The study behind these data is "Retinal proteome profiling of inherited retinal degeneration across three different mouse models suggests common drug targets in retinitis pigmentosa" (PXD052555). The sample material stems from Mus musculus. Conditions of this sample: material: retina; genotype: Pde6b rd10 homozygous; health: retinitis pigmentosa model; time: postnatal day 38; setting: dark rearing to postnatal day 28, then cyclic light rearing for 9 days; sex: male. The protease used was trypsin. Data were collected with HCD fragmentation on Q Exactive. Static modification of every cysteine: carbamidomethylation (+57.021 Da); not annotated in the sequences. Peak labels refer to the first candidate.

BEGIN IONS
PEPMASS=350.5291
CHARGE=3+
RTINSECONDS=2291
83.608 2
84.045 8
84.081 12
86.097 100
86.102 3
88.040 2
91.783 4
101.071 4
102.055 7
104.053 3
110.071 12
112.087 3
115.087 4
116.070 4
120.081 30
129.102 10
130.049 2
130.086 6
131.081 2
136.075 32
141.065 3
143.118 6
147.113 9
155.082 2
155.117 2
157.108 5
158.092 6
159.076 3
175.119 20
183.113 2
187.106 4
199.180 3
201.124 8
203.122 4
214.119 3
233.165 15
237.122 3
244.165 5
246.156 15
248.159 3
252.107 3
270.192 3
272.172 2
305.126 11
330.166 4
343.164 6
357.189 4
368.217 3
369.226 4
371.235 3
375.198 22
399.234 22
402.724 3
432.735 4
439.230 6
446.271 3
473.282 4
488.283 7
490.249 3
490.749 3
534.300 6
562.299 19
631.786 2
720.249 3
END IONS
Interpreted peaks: 84.045 -> immonium E-H2O, 86.097 -> immonium L/I, 102.055 -> immonium E, 112.087 -> immonium R-NH3, 136.075 -> immonium Y, 157.108 -> y1-H2O, 158.092 -> y1-NH3, 175.119 -> y1, 246.156 -> y2, 270.192 -> b2, 357.189 -> y3-H2O, 371.235 -> a3, 375.198 -> y3, 399.234 -> b3, 488.283 -> y4, 534.300 -> a4, 562.299 -> b4
Matches:
1. RIEYIEAR 0.99
Modifications: none
Molecular formula: C46H76N14O14
Matched intensity: 54%
Source protein: Protein BRICK1 (Brk1, Q91VR8)
Protein positions: 60-67
Species: Mus musculus